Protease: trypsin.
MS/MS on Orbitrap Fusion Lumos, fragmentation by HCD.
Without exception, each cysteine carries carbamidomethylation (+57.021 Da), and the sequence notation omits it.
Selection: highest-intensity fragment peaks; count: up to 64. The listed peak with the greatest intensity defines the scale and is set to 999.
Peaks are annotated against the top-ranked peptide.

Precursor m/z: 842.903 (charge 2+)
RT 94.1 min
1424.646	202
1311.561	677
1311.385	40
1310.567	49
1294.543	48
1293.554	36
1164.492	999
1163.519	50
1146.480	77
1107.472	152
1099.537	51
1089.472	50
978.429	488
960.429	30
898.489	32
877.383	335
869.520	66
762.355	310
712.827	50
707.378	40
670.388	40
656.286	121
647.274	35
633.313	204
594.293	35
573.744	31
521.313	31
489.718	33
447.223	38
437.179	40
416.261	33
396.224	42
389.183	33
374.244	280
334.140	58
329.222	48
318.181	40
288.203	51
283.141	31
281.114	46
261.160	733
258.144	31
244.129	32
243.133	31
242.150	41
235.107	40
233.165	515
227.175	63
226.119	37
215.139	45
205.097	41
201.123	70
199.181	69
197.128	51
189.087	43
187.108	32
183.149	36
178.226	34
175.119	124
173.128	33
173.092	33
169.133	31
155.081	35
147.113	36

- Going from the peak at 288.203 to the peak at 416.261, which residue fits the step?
  A difference of 128.058 is observed; it matches glutamine (Q), residue mass 128.059.

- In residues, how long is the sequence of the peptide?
  Length: 14 residues.

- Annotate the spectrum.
  175.119 y1; 199.181 int. LL-28; 205.097 int. FG; 227.175 int. LL; 233.165 a2; 242.150 int. QI; 261.160 b2; 288.203 y2; 318.181 int. LFG; 334.140 int. FGE; 374.244 b3; 416.261 y3; 447.223 int. LFGE; 489.718 y8^2; 521.313 b4; 573.744 y10-18^2; 633.313 y5; 647.274 y11-18^2; 656.286 y11^2; 707.378 b6; 712.827 y12^2; 762.355 y6; 877.383 y7; 978.429 y8; 1089.472 y9-18; 1107.472 y9; 1146.480 y10-18; 1164.492 y10; 1293.554 y11-18; 1294.543 y11-17; 1311.561 y11; 1424.646 y12

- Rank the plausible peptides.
  FLLFGETN(deam)Q(deam)GCQIR [0.99]

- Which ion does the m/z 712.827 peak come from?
  At m/z 712.827: y12^2, corresponding to the last 12 residues (LFGETNQGCQIR), charge 2+.

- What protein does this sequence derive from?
  Hepatic triacylglycerol lipase (LIPC, P11150), residues 52 to 65.